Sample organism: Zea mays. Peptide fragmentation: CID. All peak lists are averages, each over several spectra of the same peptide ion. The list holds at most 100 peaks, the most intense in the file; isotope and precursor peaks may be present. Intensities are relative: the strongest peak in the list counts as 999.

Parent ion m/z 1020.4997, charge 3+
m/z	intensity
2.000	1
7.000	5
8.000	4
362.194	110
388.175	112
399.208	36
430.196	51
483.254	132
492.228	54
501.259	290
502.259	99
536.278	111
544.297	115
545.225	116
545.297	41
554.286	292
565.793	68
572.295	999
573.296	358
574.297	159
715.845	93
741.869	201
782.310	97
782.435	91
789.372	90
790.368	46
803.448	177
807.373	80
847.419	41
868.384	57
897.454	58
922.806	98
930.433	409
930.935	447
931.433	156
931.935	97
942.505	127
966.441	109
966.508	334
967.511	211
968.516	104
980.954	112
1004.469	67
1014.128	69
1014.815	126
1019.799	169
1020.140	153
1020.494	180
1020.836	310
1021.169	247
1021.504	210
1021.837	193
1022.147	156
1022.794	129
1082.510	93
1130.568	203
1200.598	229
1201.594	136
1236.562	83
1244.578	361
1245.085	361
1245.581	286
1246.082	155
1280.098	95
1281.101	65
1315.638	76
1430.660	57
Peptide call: AGSTALAPLDTTTPNAFDN[+0.9840]AYYTNLLSQK
Estimated confidence: 90%
PTMs: deamidation on N19; Elemental formula: C135H207N33O48; Calculated mass: 3058.4771 Da; Matched intensity: 76%; Source protein: Peroxidase 66 (PER66, A5H454)
Peaks accounted for:
362.194	y3
388.175	b5
430.196	internal PNAF
483.254	b6-H2O
501.259	b6
502.259	b6+i
544.297	a7
545.225	internal PNAFD
545.297	a7+i
554.286	b7-H2O
572.295	b7
573.296	b7+i
574.297	b7+2i
715.845	y12^2
782.435	b9
789.372	y13^2
803.448	y7
897.454	b10
930.433	y16^2
930.935	y16^2+i
931.433	y16^2+2i
931.935	y16^2+3i
966.508	y8
967.511	y8+i
968.516	y8+2i
980.954	y17^2
1014.815	precursor-NH3^3
1020.494	precursor^3
1020.836	precursor^3+i
1021.169	precursor^3+2i
1021.504	precursor^3+3i
1200.598	b13
1201.594	b13+i
1244.578	y22^2
1245.085	y22^2+i
1245.581	y22^2+2i
1246.082	y22^2+3i
1280.098	y23^2
1315.638	y11
1430.660	y12